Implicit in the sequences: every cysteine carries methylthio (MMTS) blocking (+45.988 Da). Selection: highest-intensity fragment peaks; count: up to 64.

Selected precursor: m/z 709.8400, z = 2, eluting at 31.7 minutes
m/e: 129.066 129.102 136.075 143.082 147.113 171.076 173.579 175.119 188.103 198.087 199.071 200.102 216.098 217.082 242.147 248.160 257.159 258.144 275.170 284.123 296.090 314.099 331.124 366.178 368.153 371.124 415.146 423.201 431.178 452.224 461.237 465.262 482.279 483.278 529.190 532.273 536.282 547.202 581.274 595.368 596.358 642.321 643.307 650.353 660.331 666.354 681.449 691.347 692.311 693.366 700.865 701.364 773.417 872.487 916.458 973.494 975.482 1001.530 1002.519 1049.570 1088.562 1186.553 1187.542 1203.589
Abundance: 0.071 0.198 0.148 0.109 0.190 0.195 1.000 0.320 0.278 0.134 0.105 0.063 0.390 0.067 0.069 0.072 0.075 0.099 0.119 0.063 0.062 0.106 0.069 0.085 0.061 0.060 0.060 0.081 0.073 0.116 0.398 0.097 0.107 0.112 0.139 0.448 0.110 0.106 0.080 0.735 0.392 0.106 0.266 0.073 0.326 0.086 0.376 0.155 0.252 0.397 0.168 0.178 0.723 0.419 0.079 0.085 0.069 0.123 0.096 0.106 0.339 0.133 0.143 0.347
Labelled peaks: 147.11 is y1 +K, 275.17 is y2 +Q, 461.24 is y4 +GE, 532.27 is y5 +A, 660.33 is y6 +Q, 773.42 is y7 +L, 872.49 is y8 +V, 1001.53 is y9 +E, 1088.56 is y10 +S, 1203.59 is y11 +D, 216.10 is b2 +NT, 331.12 is b3 +D, 547.20 is b5 +SE, 129.10 is y1-H2O, 257.16 is y2-H2O, 258.14 is y2-NH3, 642.32 is y6-H2O, 643.31 is y6-NH3, 1186.55 is y11-NH3, 198.09 is b2-H2O, 199.07 is b2-NH3, 314.10 is b3-NH3, 529.19 is b5-H2O, 188.10 is a2, 129.07 is int(AG), 200.10 is int(QA), 217.08 is int(TD), 431.18 is int(DSEV)
Match: NTDSEVLQAGEQK
Est. probability: 99%
Molecular formula: C57H95N17O25
Theoretical neutral mass: 1417.6685 Da
Error: -2.2 ppm
Intensity explained: 48%
Bonds covered: 10 of 12
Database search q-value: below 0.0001
Protein match: Alpha-2-macroglobulin-like protein 1 (A2ml1, Q3UU35)
Protein positions: 841-853
Protein's organism: Mus musculus
Measured neutral mass: 1417.665 Da

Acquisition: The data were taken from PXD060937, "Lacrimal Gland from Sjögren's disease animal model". The sample originates from Mus musculus. Conditions of this sample: material: lacrimal gland; strain: BALB/c; health: healthy control; time: 38 weeks of age; extract: urea lysate, S-Trap tryptic digest. The protease here was trypsin. Setup: Orbitrap Fusion ETD, HCD.